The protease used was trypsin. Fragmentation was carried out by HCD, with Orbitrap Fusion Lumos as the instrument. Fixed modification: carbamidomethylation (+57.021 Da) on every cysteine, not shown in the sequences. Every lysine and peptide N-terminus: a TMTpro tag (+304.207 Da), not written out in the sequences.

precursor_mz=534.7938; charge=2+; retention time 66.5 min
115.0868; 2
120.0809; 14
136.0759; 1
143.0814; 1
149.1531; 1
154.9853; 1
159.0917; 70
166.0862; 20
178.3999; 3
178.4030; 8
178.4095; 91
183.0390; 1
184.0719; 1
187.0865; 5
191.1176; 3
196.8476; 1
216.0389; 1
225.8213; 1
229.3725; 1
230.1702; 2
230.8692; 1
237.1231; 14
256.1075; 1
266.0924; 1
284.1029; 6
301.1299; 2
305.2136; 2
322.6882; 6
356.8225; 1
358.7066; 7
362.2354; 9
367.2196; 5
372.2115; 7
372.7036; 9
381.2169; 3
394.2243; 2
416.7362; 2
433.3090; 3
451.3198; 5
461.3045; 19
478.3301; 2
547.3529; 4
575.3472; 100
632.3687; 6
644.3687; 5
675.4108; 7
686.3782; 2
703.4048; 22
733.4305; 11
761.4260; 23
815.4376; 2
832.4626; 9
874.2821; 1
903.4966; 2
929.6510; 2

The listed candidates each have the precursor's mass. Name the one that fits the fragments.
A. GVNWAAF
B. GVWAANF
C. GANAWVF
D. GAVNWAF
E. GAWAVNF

Answer: A
b and y ions that find a matching peak: 8 for A, 4 for B, 3 for C, 5 for D and 3 for E.

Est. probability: 0.99
Marked peaks:
mz,ion
575.3472,b(3)
159.0917,W immonium
761.4260,b(4)
166.0862,y(1)
461.3045,b(2)
237.1231,y(2)
120.0809,F immonium
733.4305,a(4)
832.4626,b(5)
362.2354,b(1)
547.3529,a(3)
433.3090,a(2)
305.2136,intact tag
903.4966,b(6)
815.4376,b(5)-NH3
301.1299,int NW
115.0868,int AA-CO
143.0814,int AA